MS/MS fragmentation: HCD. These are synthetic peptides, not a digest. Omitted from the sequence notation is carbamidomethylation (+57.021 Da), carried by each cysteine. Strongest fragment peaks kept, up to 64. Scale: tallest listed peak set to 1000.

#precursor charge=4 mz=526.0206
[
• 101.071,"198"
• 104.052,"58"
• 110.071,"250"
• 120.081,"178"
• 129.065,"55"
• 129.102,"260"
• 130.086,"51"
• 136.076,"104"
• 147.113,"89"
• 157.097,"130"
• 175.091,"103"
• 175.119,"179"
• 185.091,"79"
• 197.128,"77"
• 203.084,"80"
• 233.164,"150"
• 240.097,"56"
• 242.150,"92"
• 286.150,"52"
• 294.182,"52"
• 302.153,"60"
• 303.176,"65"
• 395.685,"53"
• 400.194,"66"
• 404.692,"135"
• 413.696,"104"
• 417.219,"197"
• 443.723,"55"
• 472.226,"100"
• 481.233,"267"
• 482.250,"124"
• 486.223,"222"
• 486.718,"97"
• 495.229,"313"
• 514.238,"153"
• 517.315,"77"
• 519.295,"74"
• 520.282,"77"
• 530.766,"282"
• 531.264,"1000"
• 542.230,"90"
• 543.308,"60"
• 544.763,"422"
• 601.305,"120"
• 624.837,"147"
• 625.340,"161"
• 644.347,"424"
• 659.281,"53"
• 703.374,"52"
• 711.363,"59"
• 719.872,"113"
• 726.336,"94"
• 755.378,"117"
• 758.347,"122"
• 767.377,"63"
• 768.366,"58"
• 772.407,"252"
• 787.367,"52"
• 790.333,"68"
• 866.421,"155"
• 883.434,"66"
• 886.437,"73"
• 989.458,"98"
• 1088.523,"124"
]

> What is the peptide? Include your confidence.
MAKPSHSSYVLQQLNNQR - confident, 99%

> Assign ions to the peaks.
ion	m/z
y4	531.264
y5	644.347
b10++	544.763
b9++	495.229
y6	772.407
imm(H)	110.071
b9-H2O++	486.223
imm(Q)	101.071
y3	417.219
y1	175.119
y4-NH3	514.238
b8-H2O++	404.692
int(PS-CO)	157.097
b10	1088.523
b11++	601.305
y6-NH3	755.378
imm(Y)	136.076
b8++	413.696
a2	175.091
b9	989.458
b9-NH3++	486.718
int(LQ)	242.150
b2	203.084
int(PS)	185.091
y3-NH3	400.194
y7-NH3	883.434
y2	303.176
imm(M)	104.052
int(PSHSSY)	659.281
y2-NH3	286.150

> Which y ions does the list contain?
y1, y2, y3, y4, y5 and y6.

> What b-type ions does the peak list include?
b2, b8, b9, b10 and b11.